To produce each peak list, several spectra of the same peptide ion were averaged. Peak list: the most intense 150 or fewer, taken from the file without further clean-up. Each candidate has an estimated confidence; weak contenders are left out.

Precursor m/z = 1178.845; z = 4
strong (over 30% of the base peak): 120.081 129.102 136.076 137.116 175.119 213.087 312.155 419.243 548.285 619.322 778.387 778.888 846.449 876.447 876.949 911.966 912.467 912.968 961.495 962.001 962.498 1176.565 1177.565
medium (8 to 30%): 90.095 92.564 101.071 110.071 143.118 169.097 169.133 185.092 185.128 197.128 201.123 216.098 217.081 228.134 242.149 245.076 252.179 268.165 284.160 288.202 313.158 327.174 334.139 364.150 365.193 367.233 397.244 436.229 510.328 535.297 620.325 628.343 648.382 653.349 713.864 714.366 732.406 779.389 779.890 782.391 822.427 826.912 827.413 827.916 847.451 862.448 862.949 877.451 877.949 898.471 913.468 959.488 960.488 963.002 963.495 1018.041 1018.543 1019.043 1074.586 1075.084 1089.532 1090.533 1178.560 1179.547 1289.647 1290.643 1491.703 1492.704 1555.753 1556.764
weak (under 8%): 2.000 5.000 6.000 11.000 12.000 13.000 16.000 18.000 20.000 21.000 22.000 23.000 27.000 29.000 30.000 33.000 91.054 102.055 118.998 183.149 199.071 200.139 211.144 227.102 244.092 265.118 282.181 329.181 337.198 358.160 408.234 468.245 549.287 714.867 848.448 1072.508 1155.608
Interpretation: GLGHAVLCAHPVVGDEPVAVILPDVILDEYESDLSQDNLAEMIR
Probability correct: 0.99
Formula: C207H331N53O68S2
Matched intensity: 76%
Bond coverage: 26 of 43
Protein: UTP--glucose-1-phosphate uridylyltransferase (galU, P0AEP3)
Protein's organism: Escherichia coli
Labelled peaks: 101.071 -> immonium Q; 102.055 -> immonium E; 110.071 -> immonium H; 136.076 -> immonium Y; 143.118 -> a2; 169.133 -> int PV-CO; 175.119 -> y1; 183.149 -> int LP-CO; 185.092 -> int PD-CO; 185.128 -> int LA; 197.128 -> int PV; 199.071 -> int ES-H2O; 200.139 -> a3; 201.123 -> int LS; 211.144 -> int LP; 213.087 -> int PD; 216.098 -> int SQ; 217.081 -> int ES; 227.102 -> int EP; 228.134 -> b3; 244.092 -> int QD; 245.076 -> int DE; 268.165 -> int PVA; 288.202 -> y2; 312.155 -> int PDV; 313.158 -> int PDV iso1; 329.181 -> int LSQ; 337.198 -> a4; 358.160 -> int LDE; 365.193 -> b4; 367.233 -> int PVAV; 408.234 -> a5; 419.243 -> y3; 436.229 -> b5; 468.245 -> int PVVGD; 535.297 -> b6; 548.285 -> y4; 549.287 -> y4 iso1; 619.322 -> y5; 620.325 -> y5 iso1; 648.382 -> b7; 653.349 -> int PDVILD; 713.864 -> b15++; 714.366 -> b15++ iso1; 714.867 -> b15++ iso2; 732.406 -> y6; 778.387 -> b16++; 778.888 -> b16++ iso1; 779.389 -> b16++ iso2; 779.890 -> b16++ iso3; 822.427 -> b9; 826.912 -> b17++; 827.413 -> b17++ iso1; 827.916 -> b17++ iso2; 846.449 -> y7; 847.451 -> y7 iso1; 848.448 -> y7 iso2; 876.447 -> b18++; 876.949 -> b18++ iso1; 877.451 -> b18++ iso2; 877.949 -> b18++ iso3; 911.966 -> b19++; 912.467 -> b19++ iso1; 912.968 -> b19++ iso2; 913.468 -> b19++ iso3; 959.488 -> b10; 960.488 -> b10 iso1; 1018.041 -> b21++; 1018.543 -> b21++ iso1; 1019.043 -> b21++ iso2; 1072.508 -> y9-NH3; 1074.586 -> b22++; 1075.084 -> b22++ iso1; 1089.532 -> y9; 1090.533 -> y9 iso1; 1155.608 -> b12; 1176.565 -> y10; 1177.565 -> y10 iso1; 1178.560 -> y10 iso2; 1179.547 -> y10 iso3; 1289.647 -> y11; 1290.643 -> y11 iso1; 1491.703 -> y13; 1492.704 -> y13 iso1; 1555.753 -> b16; 1556.764 -> b16 iso1

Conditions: Organism: Escherichia coli. Fragmentation used: HCD.